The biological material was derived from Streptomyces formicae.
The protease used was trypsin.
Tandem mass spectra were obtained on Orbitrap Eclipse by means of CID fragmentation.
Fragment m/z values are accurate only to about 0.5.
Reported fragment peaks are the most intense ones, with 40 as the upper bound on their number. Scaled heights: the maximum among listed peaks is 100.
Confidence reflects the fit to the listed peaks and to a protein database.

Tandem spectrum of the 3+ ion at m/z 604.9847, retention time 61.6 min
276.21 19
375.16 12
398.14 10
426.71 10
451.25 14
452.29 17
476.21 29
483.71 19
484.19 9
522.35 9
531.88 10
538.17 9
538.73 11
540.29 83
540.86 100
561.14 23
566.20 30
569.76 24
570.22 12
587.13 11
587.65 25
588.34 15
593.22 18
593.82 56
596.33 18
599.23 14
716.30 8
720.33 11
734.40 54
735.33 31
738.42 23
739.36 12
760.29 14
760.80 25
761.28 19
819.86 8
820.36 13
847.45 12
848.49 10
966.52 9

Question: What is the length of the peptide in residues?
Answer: 14 residues.

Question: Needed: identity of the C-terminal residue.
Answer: Arginine, i.e. R.

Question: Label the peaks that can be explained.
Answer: 540.29 -> b8++, 734.40 -> y6, 735.33 -> y6 isotope, 476.21 -> y4, 738.42 -> b4, 276.21 -> y2, 483.71 -> b7++, 452.29 -> b1, 588.34 -> y5-NH3, 599.23 -> precursor-H2O+++, 847.45 -> y7, 739.36 -> b4 isotope, 375.16 -> y3, 720.33 -> b11++ or b4-H2O, 538.17 -> y10++, 966.52 -> b7, 819.86 -> b13++

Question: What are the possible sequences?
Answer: [TMTpro]-FTGQGGNLEETVTR
Confidence in the match: confident

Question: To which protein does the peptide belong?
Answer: Ribonuclease E/G (J4032_29995, A0ABY3WR63), residues 978 to 991 (shared; other genes: 1).

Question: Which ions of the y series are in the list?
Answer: y2, y3, y4, y6, y7 and y10.